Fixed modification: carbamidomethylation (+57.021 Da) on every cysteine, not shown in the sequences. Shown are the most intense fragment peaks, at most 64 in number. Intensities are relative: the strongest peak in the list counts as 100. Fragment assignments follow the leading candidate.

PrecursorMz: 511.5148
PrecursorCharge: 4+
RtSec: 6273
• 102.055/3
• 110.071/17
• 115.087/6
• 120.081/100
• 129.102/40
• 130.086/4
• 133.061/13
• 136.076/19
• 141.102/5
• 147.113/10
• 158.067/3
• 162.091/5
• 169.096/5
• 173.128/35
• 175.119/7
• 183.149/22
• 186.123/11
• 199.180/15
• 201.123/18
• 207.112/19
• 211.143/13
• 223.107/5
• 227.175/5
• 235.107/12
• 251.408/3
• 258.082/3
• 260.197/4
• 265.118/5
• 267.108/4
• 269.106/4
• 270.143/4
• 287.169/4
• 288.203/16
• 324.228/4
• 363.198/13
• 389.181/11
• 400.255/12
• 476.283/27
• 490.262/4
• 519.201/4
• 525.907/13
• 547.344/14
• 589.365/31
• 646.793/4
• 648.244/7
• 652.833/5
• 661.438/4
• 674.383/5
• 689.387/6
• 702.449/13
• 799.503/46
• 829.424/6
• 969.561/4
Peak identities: F immonium at 120.081; y7+ at 799.503; int LS-CO at 173.128; y5+ at 589.365; y4+ at 476.283; int PL-CO at 183.149; Y immonium at 136.076; a2+ at 207.112; int LS at 201.123; H immonium at 110.071; int LL-CO at 199.180; y6+ at 702.449; int PL at 211.143; y3+ at 363.198; y7++ at 400.255; b2+ at 235.107; int GK at 186.123; y1+ at 175.119; y12++ at 689.387; int LL at 227.175; int YT at 265.118; int PLL at 324.228; int MH at 269.106; int SYMH at 519.201; int HE at 267.108; int TGK at 287.169; E immonium at 102.055
Sequences that fit:
1) FSYMHEYTGKPLLLSTR | 99%
PTMs: none | Calculated mass: 2042.0295 Da | Mass error: +0.3 ppm | Share of listed intensity explained: 70% | Bond coverage: 8 of 16 | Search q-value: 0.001 | Residues the ladder does not order: F1-S2, Y3-H5, E6-K10, S15-T16

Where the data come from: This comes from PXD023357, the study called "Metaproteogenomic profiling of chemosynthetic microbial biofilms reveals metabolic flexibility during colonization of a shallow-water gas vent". The sample: organism: microbial mat metagenome (Epsilon- and Gammaproteobacteria); material: filamentous microbial biofilm; setting: shallow-water marine gas vent, about 3 m depth; extract: total protein, Laemmli buffer and urea, in-gel trypsin digest; method: label-free nanoLC-MS/MS, C18, Q Exactive HF, data-dependent acquisition. The digest was prepared with trypsin.